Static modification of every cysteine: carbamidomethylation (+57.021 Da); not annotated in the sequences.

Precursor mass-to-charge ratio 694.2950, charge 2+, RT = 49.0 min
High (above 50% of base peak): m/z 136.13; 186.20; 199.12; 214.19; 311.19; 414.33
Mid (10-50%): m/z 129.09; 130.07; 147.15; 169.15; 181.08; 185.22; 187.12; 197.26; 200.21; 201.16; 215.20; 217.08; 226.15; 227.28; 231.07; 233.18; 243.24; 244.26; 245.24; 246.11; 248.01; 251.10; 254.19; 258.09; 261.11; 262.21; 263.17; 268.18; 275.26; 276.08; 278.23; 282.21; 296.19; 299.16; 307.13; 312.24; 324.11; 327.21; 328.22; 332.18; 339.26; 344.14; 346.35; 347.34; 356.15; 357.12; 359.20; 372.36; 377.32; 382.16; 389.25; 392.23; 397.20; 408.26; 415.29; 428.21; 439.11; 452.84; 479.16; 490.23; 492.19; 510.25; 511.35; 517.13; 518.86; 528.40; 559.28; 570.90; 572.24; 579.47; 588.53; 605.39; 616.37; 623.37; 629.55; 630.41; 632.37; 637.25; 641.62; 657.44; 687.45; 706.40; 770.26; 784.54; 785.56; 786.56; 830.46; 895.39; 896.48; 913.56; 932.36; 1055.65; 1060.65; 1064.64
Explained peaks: 129.09 (y_1-H2O); 147.15 (y_1); 262.21 (y_2); 296.19 (a_2); 324.11 (b_2); 359.20 (y_3-H2O); 377.32 (y_3); 490.23 (y_4); 605.39 (y_5); 706.40 (y_6); 1064.64 (y_9)
Peptide: YCMNITDIDDK - 0.90
Modifications: only the fixed ones
Precursor error: -3.0 ppm
Share of listed intensity explained: 12%
Protein: Cysteine--tRNA ligase, cytoplasmic (CARS1, P49589)
Location: 91-101
Organism: Homo sapiens
Observed mass: 1386.575 Da

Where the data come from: Taxon: Homo sapiens. Recorded for this sample: run type: fraction series; strain: HCCLM3; material: cultured cells; health: hepatocellular carcinoma; medium: DMEM with 10% fetal bovine serum; extract: whole-cell lysate tryptic peptides, high-pH reversed-phase fractionated; fraction: 2. Proteolytic enzyme: trypsin. Spectra were recorded on Q Exactive HF using HCD fragmentation. Low-resolution MS/MS; allow 0.5 m/z on fragment masses.